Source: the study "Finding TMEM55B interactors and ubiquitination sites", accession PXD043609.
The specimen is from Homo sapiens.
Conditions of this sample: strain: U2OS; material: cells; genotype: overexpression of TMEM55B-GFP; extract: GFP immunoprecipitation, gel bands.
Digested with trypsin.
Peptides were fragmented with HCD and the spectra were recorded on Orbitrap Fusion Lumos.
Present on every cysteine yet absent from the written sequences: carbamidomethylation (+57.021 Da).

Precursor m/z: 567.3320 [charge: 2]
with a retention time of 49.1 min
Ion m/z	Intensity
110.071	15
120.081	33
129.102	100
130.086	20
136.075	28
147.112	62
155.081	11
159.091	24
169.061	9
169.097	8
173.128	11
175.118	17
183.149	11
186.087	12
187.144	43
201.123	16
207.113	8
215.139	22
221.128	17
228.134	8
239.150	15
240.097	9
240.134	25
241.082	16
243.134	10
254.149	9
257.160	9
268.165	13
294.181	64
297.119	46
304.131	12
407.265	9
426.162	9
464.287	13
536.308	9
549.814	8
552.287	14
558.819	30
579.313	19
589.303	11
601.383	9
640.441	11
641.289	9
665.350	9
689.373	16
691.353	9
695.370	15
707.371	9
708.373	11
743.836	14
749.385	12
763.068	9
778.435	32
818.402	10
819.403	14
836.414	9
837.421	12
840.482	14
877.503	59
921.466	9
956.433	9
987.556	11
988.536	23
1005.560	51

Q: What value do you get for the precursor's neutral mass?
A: Result 1132.649 Da; calc: (m/z − 1.00728) × 2.

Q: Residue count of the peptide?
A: 9 residues long.

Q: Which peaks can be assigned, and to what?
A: 147.112 = y1, 294.181 = y2, 407.265 = y3, 536.308 = y4, 665.350 = y5, 778.435 = y6, 877.503 = y7, 1005.560 = y8, 257.160 = b2, 840.482 = b7, 987.556 = b8, 129.102 = y1-H2O, 130.086 = y1-NH3, 988.536 = y8-NH3, 239.150 = b2-H2O, 240.134 = b2-NH3, 558.819 = precursor-NH3 2+, 120.081 = F immonium

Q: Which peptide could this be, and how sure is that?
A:
- KQVLEELFK	0.99

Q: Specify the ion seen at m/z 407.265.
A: m/z 407.265 is y3: the last 3 residues (LFK), charge 1+.